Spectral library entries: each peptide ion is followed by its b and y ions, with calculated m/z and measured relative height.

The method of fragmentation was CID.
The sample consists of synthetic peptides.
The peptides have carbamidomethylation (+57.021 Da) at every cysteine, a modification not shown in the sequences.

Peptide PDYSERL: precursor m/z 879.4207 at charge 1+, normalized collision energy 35
288.203(2%)(y2) 667.341(100%)(y5) 748.326(7%)(b6) 782.368(1%)(y6)

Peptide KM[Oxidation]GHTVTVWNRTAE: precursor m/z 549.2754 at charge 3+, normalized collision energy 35
219.098(2%)(y2) 286.136(4%)(b5^2) 335.671(14%)(b6^2) 386.195(13%)(b7^2) 388.688(10%)(y6^2)
435.729(27%)(b8^2) 438.222(4%)(y7^2) 470.218(7%)(b4) 476.246(11%)(y4) 488.746(5%)(y8^2)
528.768(15%)(b9^2) 538.280(10%)(y9^2) 571.266(3%)(b5) 585.790(4%)(b10^2) 588.804(1%)(y10^2)
590.289(19%)(y5) 663.840(5%)(b11^2) 670.334(9%)(b6) 685.844(31%)(y12^2) 714.364(9%)(b12^2)
749.883(100%)(b13^2) 759.362(20%)(y13^2) 771.382(4%)(b7) 776.369(49%)(y6) 870.450(5%)(b8)
875.437(9%)(y7) 976.485(22%)(y8)

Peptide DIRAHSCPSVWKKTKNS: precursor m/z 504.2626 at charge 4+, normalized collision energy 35
220.093(4%)(y2) 280.798(2%)(b7^3) 289.169(5%)(y5^2) 297.161(14%)(b5^2) 297.840(2%)(y7^3)
340.677(7%)(b6^2) 353.216(4%)(y6^2) 385.219(2%)(b3) 420.693(16%)(b7^2) 437.208(4%)(b11^3)
446.256(9%)(y7^2) 449.235(28%)(y4) 456.257(5%)(b4) 469.219(12%)(b8^2) 474.578(11%)(y12^3)
479.907(14%)(b12^3) 495.790(100%)(y8^2) 512.735(5%)(b9^2) 522.605(7%)(b13^3) 539.306(7%)(y9^2)
556.288(2%)(b14^3) 562.269(14%)(b10^2) 577.330(19%)(y5) 587.833(47%)(y10^2) 593.315(30%)(b5)
595.977(7%)(y15^3) 598.986(33%)(b15^3) 633.672(5%)(y16^3) 637.000(12%)(b16^3) 655.309(11%)(b11^2)
667.848(11%)(y11^2) 680.347(4%)(b6) 705.425(5%)(y6) 711.364(23%)(y12^2) 719.356(5%)(b12^2)
840.378(4%)(b7) 891.505(2%)(y7)

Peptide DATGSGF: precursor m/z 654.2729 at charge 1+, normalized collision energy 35
223.108(4%)(y2) 288.119(5%)(b3) 310.140(8%)(y3) 345.140(6%)(b4) 367.161(22%)(y4)
432.173(57%)(b5) 468.209(100%)(y5) 489.194(66%)(b6) 539.246(10%)(y6)

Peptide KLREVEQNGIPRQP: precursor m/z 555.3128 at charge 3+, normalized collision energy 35
200.619(1%)(y3^2) 242.186(2%)(b2) 244.129(2%)(y2) 249.145(4%)(y4^2) 264.169(1%)(b4^2)
313.703(1%)(b5^2) 378.224(2%)(b6^2) 398.287(2%)(b3) 400.230(29%)(y3) 442.253(9%)(b7^2)
455.249(3%)(y8^2) 497.283(100%)(y4) 499.275(15%)(b8^2) 519.770(10%)(y9^2) 527.330(9%)(b4)
527.786(24%)(b9^2) 569.304(2%)(y10^2) 584.328(31%)(b10^2) 610.367(4%)(y5) 626.398(2%)(b5)
632.854(3%)(b11^2) 633.826(3%)(y11^2) 667.389(9%)(y6) 710.905(33%)(b12^2) 711.876(10%)(y12^2)
755.441(5%)(b6) 768.418(13%)(y13^2) 774.934(9%)(b13^2) 781.432(5%)(y7) 883.500(3%)(b7)
909.490(2%)(y8) 1054.564(1%)(b9)

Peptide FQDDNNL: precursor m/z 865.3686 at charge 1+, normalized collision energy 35
276.134(7%)(b2) 360.188(4%)(y3) 391.161(8%)(b3) 475.215(6%)(y4) 506.188(27%)(b4)
590.242(38%)(y5) 620.231(47%)(b5) 718.300(56%)(y6) 734.274(100%)(b6)

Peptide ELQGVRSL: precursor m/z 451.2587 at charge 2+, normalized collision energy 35
132.102(1%)(y1) 219.134(8%)(y2) 243.134(7%)(b2) 330.195(16%)(y6^2) 371.193(6%)(b3)
375.235(100%)(y3) 385.711(5%)(b7^2) 386.737(5%)(y7^2) 428.214(4%)(b4) 474.303(6%)(y4)
527.282(4%)(b5) 531.325(43%)(y5) 659.383(13%)(y6) 683.383(3%)(b6) 770.416(2%)(b7)

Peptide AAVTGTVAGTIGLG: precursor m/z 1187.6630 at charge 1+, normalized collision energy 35
588.335(7%)(y7) 600.335(5%)(b7) 671.372(5%)(b8) 687.404(3%)(y8) 728.394(5%)(b9)
788.451(1%)(y9) 829.441(12%)(b10) 942.525(29%)(b11) 946.520(5%)(y11) 999.547(32%)(b12)
1045.589(3%)(y12) 1112.631(100%)(b13)

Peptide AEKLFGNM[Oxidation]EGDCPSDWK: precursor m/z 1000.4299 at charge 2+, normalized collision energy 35
329.182(3%)(b3) 333.192(51%)(y2) 442.266(22%)(b4) 448.219(5%)(y3) 535.251(2%)(y4)
589.334(16%)(b5) 632.304(40%)(y5) 646.356(8%)(b6) 684.782(2%)(b12^2) 706.266(1%)(y12^2)
733.308(2%)(b13^2) 760.399(7%)(b7) 776.824(13%)(b14^2) 779.800(5%)(y13^2) 792.334(100%)(y6)
834.337(12%)(b15^2) 836.343(12%)(y14^2) 900.390(53%)(y15^2) 907.434(11%)(b8) 927.377(21%)(b16^2)
964.383(54%)(y8) 964.911(30%)(y16^2) 1036.477(13%)(b9) 1093.498(16%)(b10) 1208.525(73%)(b11)
1240.461(6%)(y10) 1354.504(9%)(y11) 1368.556(16%)(b12) 1411.525(30%)(y12) 1552.641(3%)(b14)
1558.594(26%)(y13) 1667.668(83%)(b15) 1671.678(10%)(y14)

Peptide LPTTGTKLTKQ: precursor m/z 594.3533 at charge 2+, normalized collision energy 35
211.144(5%)(b2) 275.171(4%)(y2) 312.192(4%)(b3) 350.205(2%)(b7^2) 359.727(2%)(y6^2)
376.219(5%)(y3) 388.237(2%)(y7^2) 406.747(4%)(b8^2) 413.239(10%)(b4) 438.761(3%)(y8^2)
457.271(3%)(b9^2) 470.261(11%)(b5) 489.303(26%)(y4) 521.319(54%)(b10^2) 537.811(100%)(y10^2)
571.309(11%)(b6) 617.398(4%)(y5) 699.404(4%)(b7) 718.446(7%)(y6) 775.467(21%)(y7)
812.488(11%)(b8) 876.515(22%)(y8) 913.535(16%)(b9) 977.563(23%)(y9) 1041.630(35%)(b10)
1074.615(3%)(y10)

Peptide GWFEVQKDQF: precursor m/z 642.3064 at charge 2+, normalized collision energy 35
244.108(14%)(b2) 294.145(7%)(y2) 391.176(12%)(b3) 409.172(5%)(y3) 438.224(5%)(b7^2)
495.738(20%)(b8^2) 520.219(17%)(b4) 520.756(18%)(y8^2) 537.267(31%)(y4) 559.767(100%)(b9^2)
613.796(18%)(y9^2) 619.287(41%)(b5) 665.325(23%)(y5) 747.346(22%)(b6) 764.394(14%)(y6)
875.441(14%)(b7) 893.436(13%)(y7) 990.468(20%)(b8) 1040.505(8%)(y8) 1118.526(15%)(b9)

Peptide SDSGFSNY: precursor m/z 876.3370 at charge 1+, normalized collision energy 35
290.098(2%)(b3) 296.124(5%)(y2) 347.120(4%)(b4) 383.156(27%)(y3) 494.188(70%)(b5)
530.225(23%)(y4) 581.220(47%)(b6) 587.246(21%)(y5) 674.278(3%)(y6) 695.263(100%)(b7)
789.305(4%)(y7)

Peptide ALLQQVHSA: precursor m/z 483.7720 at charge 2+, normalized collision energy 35
177.087(2%)(y2) 185.128(23%)(b2) 298.213(18%)(b3) 314.146(28%)(y3) 335.169(3%)(y6^2)
391.711(100%)(y7^2) 395.732(7%)(b7^2) 413.214(21%)(y4) 426.271(11%)(b4) 439.248(8%)(b8^2)
448.253(11%)(y8^2) 541.273(36%)(y5) 554.330(14%)(b5) 653.398(21%)(b6) 669.331(56%)(y6)
782.416(61%)(y7) 790.457(5%)(b7)